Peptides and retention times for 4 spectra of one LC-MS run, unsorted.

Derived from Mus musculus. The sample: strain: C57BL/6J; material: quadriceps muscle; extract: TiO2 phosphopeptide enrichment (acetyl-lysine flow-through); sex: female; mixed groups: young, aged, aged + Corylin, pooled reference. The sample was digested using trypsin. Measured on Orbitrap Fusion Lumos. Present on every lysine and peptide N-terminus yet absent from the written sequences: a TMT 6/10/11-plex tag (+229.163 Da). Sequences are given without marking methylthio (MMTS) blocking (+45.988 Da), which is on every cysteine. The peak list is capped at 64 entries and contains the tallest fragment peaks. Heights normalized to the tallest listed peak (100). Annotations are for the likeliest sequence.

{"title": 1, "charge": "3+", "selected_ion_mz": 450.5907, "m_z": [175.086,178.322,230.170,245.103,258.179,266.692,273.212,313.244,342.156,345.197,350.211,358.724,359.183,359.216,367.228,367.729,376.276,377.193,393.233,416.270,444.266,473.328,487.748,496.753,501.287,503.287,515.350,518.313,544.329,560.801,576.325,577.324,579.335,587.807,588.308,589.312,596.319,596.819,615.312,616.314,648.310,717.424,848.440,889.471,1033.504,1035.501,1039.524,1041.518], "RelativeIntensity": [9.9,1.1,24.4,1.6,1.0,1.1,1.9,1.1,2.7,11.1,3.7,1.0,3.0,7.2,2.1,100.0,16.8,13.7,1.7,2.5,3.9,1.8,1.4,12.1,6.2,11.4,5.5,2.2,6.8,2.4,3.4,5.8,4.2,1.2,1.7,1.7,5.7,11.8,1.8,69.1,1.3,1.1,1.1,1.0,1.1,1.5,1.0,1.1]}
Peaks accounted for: 376.276 (y1), 266.692 (y2^2), 367.729 (y3^2), 503.287 (y6^2), 345.197 (b1), 444.266 (b2), 501.287 (b3), 616.314 (b4), 487.748 (b6^2), 515.350 (y2-NH3), 258.179 (y2-NH3^2), 717.424 (y3-NH3), 359.216 (y3-NH3^2), 889.471 (y5-NH3), 416.270 (a2), 359.183 (internal-W(ox)R), 230.170 (whole tag)
Sequence: DVGDW(ox)RK
P(correct): 0.90
Eluted at 30.8 min

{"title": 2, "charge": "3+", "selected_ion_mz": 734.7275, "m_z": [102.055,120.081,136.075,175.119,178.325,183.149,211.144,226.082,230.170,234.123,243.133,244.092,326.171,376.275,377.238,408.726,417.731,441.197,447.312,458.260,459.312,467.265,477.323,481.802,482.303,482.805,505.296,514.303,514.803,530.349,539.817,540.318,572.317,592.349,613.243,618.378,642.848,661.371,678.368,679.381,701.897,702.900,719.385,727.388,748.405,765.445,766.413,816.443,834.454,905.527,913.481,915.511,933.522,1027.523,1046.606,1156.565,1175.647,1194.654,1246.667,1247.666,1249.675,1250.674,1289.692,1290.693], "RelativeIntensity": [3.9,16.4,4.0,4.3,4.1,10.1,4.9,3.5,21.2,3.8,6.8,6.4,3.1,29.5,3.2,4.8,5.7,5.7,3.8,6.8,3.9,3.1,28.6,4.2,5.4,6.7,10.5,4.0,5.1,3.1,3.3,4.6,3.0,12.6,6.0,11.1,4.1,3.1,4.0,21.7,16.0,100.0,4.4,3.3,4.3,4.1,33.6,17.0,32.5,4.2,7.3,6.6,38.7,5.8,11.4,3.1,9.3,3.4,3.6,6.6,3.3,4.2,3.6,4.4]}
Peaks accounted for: 376.275 (y1), 477.323 (y2), 592.349 (y3), 679.381 (y4), 766.413 (y5), 913.481 (y6), 1027.523 (y7), 1156.565 (y8), 377.238 (b1), 505.296 (b2), 618.378 (b3), 834.454 (b5), 933.522 (b6), 1046.606 (b7), 1175.647 (b8), 1289.692 (b9), 459.312 (y2-H2O), 661.371 (y4-H2O), 748.405 (y5-H2O), 816.443 (b5-H2O), 915.511 (b6-H2O), 905.527 (a6), 243.133 (internal-LQ(deam)), 244.092 (internal-Q(deam)N), 120.081 (immonium F), 230.170 (whole tag), 1290.693 (b9 isotope)
Sequence: FQLDTVLQ(deam)NFSSDTK
P(correct): 0.98
Eluted at 78.9 min

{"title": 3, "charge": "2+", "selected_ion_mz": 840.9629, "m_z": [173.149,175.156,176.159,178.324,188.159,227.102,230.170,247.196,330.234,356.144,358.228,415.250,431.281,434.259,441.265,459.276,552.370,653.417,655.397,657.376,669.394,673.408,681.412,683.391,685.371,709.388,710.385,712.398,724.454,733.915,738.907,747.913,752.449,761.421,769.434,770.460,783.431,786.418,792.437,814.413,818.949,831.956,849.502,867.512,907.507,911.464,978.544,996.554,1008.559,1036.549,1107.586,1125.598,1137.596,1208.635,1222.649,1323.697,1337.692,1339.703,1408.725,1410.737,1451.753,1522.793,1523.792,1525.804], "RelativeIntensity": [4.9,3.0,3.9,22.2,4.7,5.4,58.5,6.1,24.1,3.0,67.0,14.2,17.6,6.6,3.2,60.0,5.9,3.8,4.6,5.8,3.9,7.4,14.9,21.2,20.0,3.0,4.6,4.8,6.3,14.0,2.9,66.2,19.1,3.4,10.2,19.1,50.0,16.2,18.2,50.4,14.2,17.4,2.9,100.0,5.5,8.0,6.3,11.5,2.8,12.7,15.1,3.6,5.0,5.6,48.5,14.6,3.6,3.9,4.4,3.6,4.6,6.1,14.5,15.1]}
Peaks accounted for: 673.408 (y4), 770.460 (y5), 867.512 (y6), 434.259 (y6^2), 996.554 (y7), 1125.598 (y8), 1222.649 (y9), 1323.697 (y10), 358.228 (b1), 459.276 (b2), 685.371 (b4), 814.413 (b5), 911.464 (b6), 683.391 (b8^2), 747.913 (b9^2), 783.431 (b10^2), 655.397 (y4-H2O), 752.449 (y5-H2O), 849.502 (y6-H2O), 978.544 (y7-H2O), 1107.586 (y8-H2O), 441.265 (b2-H2O), 738.907 (b9-H2O^2), 330.234 (a1), 431.281 (a2), 657.376 (a4), 786.418 (a5), 831.956 (prec-H2O^2), 227.102 (internal-PE), 356.144 (internal-PEE), 552.370 (internal-PPK), 681.412 (internal-EPPK), 907.507 (internal-PEEPPK), 230.170 (whole tag)
Sequence: QTPEEPPKEAP
P(correct): 0.99
Eluted at 30.4 min

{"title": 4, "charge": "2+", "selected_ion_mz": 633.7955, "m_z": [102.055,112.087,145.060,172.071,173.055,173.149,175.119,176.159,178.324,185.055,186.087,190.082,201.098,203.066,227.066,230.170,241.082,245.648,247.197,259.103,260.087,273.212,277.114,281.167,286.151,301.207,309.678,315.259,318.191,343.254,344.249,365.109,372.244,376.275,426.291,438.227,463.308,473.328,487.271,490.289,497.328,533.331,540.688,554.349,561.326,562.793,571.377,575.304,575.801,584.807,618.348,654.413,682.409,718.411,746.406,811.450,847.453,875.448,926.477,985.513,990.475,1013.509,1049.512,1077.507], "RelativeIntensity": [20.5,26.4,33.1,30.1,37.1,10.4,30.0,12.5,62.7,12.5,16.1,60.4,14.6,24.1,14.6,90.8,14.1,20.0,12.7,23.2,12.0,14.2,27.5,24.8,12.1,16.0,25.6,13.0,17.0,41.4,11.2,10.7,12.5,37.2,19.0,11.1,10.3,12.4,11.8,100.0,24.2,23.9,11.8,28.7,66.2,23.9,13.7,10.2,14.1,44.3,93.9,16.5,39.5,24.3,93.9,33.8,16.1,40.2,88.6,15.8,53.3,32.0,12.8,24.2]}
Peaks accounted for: 190.082 (y2), 277.114 (y3), 343.254 (b1), 490.289 (b2), 561.326 (b3), 618.348 (b4), 746.406 (b5), 875.448 (b6), 990.475 (b7), 1077.507 (b8), 172.071 (y2-H2O), 173.055 (y2-NH3), 259.103 (y3-H2O), 260.087 (y3-NH3), 426.291 (b2-CH4SO), 497.328 (b3-CH4SO), 554.349 (b4-CH4SO), 682.409 (b5-CH4SO), 811.450 (b6-CH4SO), 926.477 (b7-CH4SO), 1013.509 (b8-CH4SO), 315.259 (a1), 533.331 (a3), 718.411 (a5), 847.453 (a6), 1049.512 (a8), 102.055 (immonium E), 230.170 (whole tag)
Sequence: LM(ox)AGQEDSNG
P(correct): 0.99
Eluted at 20.5 min